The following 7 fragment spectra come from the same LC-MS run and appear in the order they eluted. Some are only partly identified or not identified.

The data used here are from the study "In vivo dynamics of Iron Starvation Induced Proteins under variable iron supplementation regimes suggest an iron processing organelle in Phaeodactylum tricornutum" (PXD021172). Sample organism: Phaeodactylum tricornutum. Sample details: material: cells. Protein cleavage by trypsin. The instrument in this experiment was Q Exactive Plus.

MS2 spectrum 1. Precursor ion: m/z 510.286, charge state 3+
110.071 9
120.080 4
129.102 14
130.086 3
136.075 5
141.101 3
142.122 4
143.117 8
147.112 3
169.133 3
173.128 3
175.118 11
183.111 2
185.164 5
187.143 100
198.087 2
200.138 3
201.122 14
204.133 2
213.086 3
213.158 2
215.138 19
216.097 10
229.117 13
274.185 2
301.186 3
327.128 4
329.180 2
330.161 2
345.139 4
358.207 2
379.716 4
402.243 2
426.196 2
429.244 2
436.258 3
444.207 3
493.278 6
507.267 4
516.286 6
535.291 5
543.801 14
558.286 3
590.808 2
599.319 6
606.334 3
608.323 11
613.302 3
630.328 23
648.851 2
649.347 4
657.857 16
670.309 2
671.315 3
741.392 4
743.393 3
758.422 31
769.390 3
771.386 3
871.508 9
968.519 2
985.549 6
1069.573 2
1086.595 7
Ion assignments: {"y1": 175.118, "int LV-CO": 185.164, "a2": 187.143, "int TN-H2O": 198.087, "int VE-CO": 201.122, "int LV": 213.158, "b2": 215.138, "int TN": 216.097, "int VE": 229.117, "y2": 274.185, "int ETN-H2O": 327.128, "int TNI": 329.180, "int ETN": 345.139, "y6(2+)": 379.716, "y3": 402.243, "y7(2+)": 436.258, "int VETN": 444.207, "y8(2+)": 493.278, "y4": 516.286, "y9-NH3(2+)": 535.291, "y9(2+)": 543.801, "y10-H2O(2+)": 599.319, "y10(2+)": 608.323, "y5-NH3": 613.302, "y5": 630.328, "y11-H2O(2+)": 648.851, "y11-NH3(2+)": 649.347, "y11(2+)": 657.857, "y6-NH3": 741.392, "y6": 758.422, "y7": 871.508, "y8-NH3": 968.519, "y8": 985.549, "y9-NH3": 1069.573, "y9": 1086.595}
Possible sequences:
1. TLVETNIKNNQVR [99%]
Elemental formula: C64H113N21O22 | Matched intensity: 77% | Cleavages seen: 11 of 12
Likely also present: ERPTEGVVVEAGPGK (3+, m/z 508.94): y1 147.112, y2 204.133, y3 301.186, y4 358.207, y5 429.244, y6 558.286, b6 670.309

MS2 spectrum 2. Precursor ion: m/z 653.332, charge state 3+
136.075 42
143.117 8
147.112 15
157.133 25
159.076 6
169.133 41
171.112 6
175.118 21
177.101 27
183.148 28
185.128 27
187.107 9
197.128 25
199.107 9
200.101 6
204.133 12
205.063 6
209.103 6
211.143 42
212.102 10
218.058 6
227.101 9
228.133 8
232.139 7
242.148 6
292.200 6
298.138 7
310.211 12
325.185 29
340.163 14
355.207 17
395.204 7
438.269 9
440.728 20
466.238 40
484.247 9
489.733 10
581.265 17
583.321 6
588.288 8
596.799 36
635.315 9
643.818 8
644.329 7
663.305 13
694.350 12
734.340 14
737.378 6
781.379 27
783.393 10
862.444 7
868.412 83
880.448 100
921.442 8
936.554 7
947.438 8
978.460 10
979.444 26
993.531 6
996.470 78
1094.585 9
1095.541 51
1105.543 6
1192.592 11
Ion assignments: {"immonium Y": 136.075, "y1": 147.112, "a2": 157.133, "b2": 185.128, "int PEA": 298.138, "y3": 355.207, "y8(2+)": 440.728, "y4-H2O": 466.238, "y4": 484.247, "y5": 583.321, "int PEAVEH": 663.305, "y7": 783.393, "y8-H2O": 862.444, "y8": 880.448, "b9-H2O": 947.438, "y9": 993.531, "y10": 1094.585}
Possible sequences:
1. IAESYTAQTIPEAVEHAK [99%]
Elemental formula: C86H136N22O30 | Matched intensity: 31% | Cleavages seen: 9 of 17

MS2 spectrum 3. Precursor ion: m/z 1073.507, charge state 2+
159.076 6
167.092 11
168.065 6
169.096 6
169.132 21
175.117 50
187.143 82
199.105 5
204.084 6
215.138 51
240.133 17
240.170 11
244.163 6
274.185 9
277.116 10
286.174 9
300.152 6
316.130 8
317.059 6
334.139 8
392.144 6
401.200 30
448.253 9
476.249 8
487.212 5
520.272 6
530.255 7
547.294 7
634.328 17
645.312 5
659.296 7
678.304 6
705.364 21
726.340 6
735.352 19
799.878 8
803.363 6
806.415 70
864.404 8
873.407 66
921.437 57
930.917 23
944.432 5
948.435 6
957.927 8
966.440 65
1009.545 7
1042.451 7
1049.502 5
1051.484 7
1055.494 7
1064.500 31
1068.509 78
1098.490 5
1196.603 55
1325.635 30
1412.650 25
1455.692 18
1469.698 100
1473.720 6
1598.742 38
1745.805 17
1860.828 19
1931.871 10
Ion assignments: {"int AS": 159.076, "y1": 175.117, "a2": 187.143, "b2": 215.138, "y2": 274.185, "int FE": 277.116, "b3": 286.174, "int IAD": 300.152, "int ADF": 334.139, "int DFE": 392.144, "b4": 401.200, "b5-H2O": 530.255, "y4": 547.294, "y5": 634.328, "b6-H2O": 659.296, "y6": 705.364, "y13-H2O(2+)": 726.340, "y13(2+)": 735.352, "y14(2+)": 799.878, "b8-H2O": 803.363, "y7": 806.415, "y15-H2O(2+)": 864.404, "y15(2+)": 873.407, "y8": 921.437, "y16(2+)": 930.917, "y17-NH3(2+)": 957.927, "y17(2+)": 966.440, "y9-NH3": 1051.484, "precursor-H2O(2+)": 1064.500, "y9": 1068.509, "y10": 1196.603, "y11": 1325.635, "y13": 1469.698, "y14": 1598.742, "y15": 1745.805, "y16": 1860.828, "y17": 1931.871}
Possible sequences:
1. TIADFEGSEKFDTASC[Carbamidomethyl]LVR [99%]
Elemental formula: C92H144N24O33S | Matched intensity: 82% | Cleavages seen: 15 of 18

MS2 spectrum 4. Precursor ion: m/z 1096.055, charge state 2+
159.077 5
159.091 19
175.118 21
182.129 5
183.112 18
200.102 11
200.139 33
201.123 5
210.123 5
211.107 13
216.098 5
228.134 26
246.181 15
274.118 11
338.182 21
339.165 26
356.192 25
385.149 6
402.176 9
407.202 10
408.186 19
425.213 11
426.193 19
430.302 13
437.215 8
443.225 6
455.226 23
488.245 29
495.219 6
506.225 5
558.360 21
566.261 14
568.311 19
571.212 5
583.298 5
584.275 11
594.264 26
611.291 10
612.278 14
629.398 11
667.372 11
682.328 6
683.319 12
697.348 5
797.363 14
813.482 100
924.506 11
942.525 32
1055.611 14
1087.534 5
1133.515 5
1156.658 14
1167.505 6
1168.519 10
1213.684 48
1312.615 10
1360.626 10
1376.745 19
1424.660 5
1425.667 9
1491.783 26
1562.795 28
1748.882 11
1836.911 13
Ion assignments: {"int GT": 159.077, "immonium W": 159.091, "int AGA": 200.102, "a2": 200.139, "b2-H2O": 210.123, "b2-NH3": 211.107, "int QS": 216.098, "b2": 228.134, "y2": 246.181, "int SW": 274.118, "b3-H2O": 338.182, "b3-NH3": 339.165, "b3": 356.192, "int QSW": 402.176, "b4-H2O": 425.213, "b4-NH3": 426.193, "y4": 430.302, "b4": 443.225, "int PSAGAA": 455.226, "y6": 558.360, "b5-H2O": 611.291, "b5-NH3": 612.278, "y7": 629.398, "b6-H2O": 682.328, "b6-NH3": 683.319, "b7-H2O": 797.363, "y9": 813.482, "y10-H2O": 924.506, "y10": 942.525, "y11": 1055.611, "precursor-NH3(2+)": 1087.534, "y12": 1156.658, "y13": 1213.684, "b12-H2O": 1360.626, "y14": 1376.745, "y16": 1562.795, "y17": 1748.882}
Possible sequences:
1. QVQSWADYGTIEPSAGAAIVK [99%]
Elemental formula: C98H151N25O32 | Matched intensity: 68% | Cleavages seen: 14 of 20

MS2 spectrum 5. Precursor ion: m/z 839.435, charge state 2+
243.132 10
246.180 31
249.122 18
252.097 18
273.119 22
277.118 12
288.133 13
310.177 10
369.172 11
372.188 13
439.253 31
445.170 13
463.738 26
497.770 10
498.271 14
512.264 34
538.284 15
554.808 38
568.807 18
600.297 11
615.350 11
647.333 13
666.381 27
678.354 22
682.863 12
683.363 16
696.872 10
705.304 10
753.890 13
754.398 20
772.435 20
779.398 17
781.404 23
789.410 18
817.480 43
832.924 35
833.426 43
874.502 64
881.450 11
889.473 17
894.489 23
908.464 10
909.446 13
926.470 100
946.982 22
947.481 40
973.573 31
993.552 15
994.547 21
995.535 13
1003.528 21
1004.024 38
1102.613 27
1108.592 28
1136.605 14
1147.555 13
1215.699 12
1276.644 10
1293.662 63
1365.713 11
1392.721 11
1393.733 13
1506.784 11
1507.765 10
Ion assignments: {"y2": 310.177, "b4-H2O": 445.170, "b6": 705.304, "y7": 817.480, "y8": 874.502, "y9": 973.573, "y10": 1102.613, "y11": 1215.699}
Possible sequences:
1. EGFELEVGPPTVIYK [90%]
Elemental formula: C79H120N16O24 | Matched intensity: 15% | Cleavages seen: 6 of 14

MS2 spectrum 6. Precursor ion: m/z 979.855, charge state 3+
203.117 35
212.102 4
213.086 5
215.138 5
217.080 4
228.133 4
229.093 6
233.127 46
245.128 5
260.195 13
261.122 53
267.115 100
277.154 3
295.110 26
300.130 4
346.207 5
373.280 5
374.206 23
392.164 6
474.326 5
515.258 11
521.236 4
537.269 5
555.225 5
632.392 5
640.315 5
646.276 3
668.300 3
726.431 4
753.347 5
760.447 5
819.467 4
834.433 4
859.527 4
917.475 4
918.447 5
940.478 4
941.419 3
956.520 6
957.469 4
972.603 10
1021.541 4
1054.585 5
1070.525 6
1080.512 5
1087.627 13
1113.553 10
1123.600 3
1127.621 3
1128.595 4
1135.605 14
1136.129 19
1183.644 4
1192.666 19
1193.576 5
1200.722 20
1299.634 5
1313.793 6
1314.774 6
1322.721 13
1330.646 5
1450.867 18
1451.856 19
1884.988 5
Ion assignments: {"y2": 260.195, "a2": 267.115, "b2": 295.110, "y3": 373.280, "int PYI": 374.206, "b3": 392.164, "y4": 474.326, "int PYIY": 537.269, "b4": 555.225, "y6": 632.392, "a5": 640.315, "b5": 668.300, "y7": 760.447, "y8": 859.527, "y9": 972.603, "y10": 1087.627, "y20(2+)": 1135.605, "y21-NH3(2+)": 1183.644, "y11": 1200.722, "y12": 1313.793, "b23-H2O(2+)": 1330.646, "y13": 1450.867}
Possible sequences:
1. M[Oxidation]FPYIYSEVNNIHILDLVQSATLLK [99%]
Elemental formula: C136H213N31O39S | Matched intensity: 45% | Cleavages seen: 15 of 24

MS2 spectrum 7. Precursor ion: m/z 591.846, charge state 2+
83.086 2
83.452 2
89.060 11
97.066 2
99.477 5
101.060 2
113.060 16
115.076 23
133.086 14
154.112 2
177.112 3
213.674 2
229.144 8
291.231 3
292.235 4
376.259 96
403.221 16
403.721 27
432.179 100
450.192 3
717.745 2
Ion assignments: {"y3": 376.259}
Possible sequences:
1. [Gln->pyro-Glu]-QPSSAKPKKTK [60%]